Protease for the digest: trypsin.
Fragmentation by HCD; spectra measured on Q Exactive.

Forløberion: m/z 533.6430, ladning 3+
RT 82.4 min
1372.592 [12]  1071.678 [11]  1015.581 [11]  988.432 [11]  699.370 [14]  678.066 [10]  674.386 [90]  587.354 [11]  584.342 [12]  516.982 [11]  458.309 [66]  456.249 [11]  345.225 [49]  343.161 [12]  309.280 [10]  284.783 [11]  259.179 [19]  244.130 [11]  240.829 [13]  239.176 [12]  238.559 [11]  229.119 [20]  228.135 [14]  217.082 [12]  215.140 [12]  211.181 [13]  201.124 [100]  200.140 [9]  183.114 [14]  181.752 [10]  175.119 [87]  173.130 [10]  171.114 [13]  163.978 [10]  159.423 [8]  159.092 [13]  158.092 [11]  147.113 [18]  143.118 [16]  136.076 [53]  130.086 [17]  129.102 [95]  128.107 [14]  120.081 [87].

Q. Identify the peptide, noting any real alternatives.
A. DLNLKDLLSELGIR
Match confidence: 99%

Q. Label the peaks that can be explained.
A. 175.119 = y1; 345.225 = y3; 458.309 = y4; 587.354 = y5; 674.386 = y6; 1015.581 = y9; 229.119 = b2; 343.161 = b3; 456.249 = b4; 584.342 = b5; 699.370 = b6; 158.092 = y1-NH3; 201.124 = a2; 143.118 = internal LG-CO; 171.114 = internal LG; 200.140 = internal LN-CO; 217.082 = internal SE; 228.135 = internal LN; 244.130 = internal KD

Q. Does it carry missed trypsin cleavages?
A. Uncut after K5; total 1.